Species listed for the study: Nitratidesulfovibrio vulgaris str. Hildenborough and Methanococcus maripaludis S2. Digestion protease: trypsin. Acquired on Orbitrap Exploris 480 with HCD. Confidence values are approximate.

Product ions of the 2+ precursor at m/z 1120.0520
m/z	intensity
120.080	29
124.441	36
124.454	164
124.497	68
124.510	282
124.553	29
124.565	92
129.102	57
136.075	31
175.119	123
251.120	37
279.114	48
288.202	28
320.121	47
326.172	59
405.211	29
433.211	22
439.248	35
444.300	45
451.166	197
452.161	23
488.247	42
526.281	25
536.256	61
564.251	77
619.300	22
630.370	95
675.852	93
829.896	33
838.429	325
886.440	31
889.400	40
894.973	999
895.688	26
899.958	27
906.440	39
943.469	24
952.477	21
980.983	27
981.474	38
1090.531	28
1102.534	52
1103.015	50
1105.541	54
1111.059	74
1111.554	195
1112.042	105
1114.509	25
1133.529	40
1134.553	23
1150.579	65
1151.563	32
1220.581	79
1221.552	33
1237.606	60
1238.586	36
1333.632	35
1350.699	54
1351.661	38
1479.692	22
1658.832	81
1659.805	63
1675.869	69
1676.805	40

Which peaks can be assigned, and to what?
* 175.119 = y1 +R
* 288.202 = y2 +I
* 444.300 = y3 +R
* 630.370 = y5 +GE
* 1150.579 = y9
* 1237.606 = y10 +S
* 619.300 = y10^2
* 1350.699 = y11 +I
* 675.852 = y11^2
* 1675.869 = y14 +PVE
* 838.429 = y14^2
* 894.973 = y15^2 +I
* 952.477 = y16^2 +D
* 980.983 = y17^2 +G
* 279.114 = b2 +MF
* 451.166 = b4 +GD
* 564.251 = b5 +I
* 889.400 = b8 +PVE
* 1133.529 = y9-NH3
* 1220.581 = y10-NH3
* 1333.632 = y11-NH3
* 1658.832 = y14-NH3
* 886.440 = y15-NH3^2
* 943.469 = y16-H2O^2
* 251.120 = a2
* 536.256 = a5
* 1111.059 = prec-H2O^2
* 1111.554 = prec-NH3^2
* 326.172 = internal DIP
* 433.211 = internal FGDI
* 120.080 = imm. F
* 136.075 = imm. Y

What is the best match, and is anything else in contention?
MFGDIPVEISPMYEGERIR
Probability correct: 0.99

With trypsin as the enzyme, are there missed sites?
Yes, 1; the enzyme did not cut after R17.

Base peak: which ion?
The peak at m/z 894.973 is y15^2: the last 15 residues (IPVEISPMYEGERIR), charge 2+.